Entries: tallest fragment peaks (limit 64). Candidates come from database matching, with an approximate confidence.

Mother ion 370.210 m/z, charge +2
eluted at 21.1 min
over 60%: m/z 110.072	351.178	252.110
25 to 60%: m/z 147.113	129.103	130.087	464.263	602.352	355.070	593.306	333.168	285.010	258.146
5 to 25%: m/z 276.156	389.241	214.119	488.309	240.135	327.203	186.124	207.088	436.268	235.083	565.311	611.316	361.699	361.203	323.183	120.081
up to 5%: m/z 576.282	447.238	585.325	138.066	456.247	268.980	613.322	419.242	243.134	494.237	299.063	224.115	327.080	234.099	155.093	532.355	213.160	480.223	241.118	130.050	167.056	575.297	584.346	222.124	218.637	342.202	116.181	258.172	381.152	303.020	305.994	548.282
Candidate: HNVLEK (very high, 99%)
Theoretical neutral mass: 738.4024 Da; Observed mass: 738.405 Da
Labelled peaks: 147.11 [y1] | 276.16 [y2] | 389.24 [y3] | 488.31 [y4] | 602.35 [y5] | 252.11 [b2] | 351.18 [b3] | 464.26 [b4] | 593.31 [b5] | 129.10 [y1-H2O] | 130.09 [y1-NH3] | 258.15 [y2-H2O] | 584.35 [y5-H2O] | 585.33 [y5-NH3] | 234.10 [b2-H2O] | 235.08 [b2-NH3] | 333.17 [b3-H2O] | 447.24 [b4-NH3] | 575.30 [b5-H2O] | 576.28 [b5-NH3] | 224.12 [a2] | 323.18 [a3] | 436.27 [a4] | 565.31 [a5] | 361.20 [prec-H2O²⁺] | 361.70 [prec-NH3²⁺] | 186.12 [int NV-CO] | 213.16 [int VL] | 214.12 [int NV] | 243.13 [int LE] | 327.20 [int NVL] | 342.20 [int VLE] | 456.25 [int NVLE] | 110.07 [immonium H]

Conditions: Taxonomy: Homo sapiens. Proteolytic enzyme: trypsin. Fragmentation by HCD.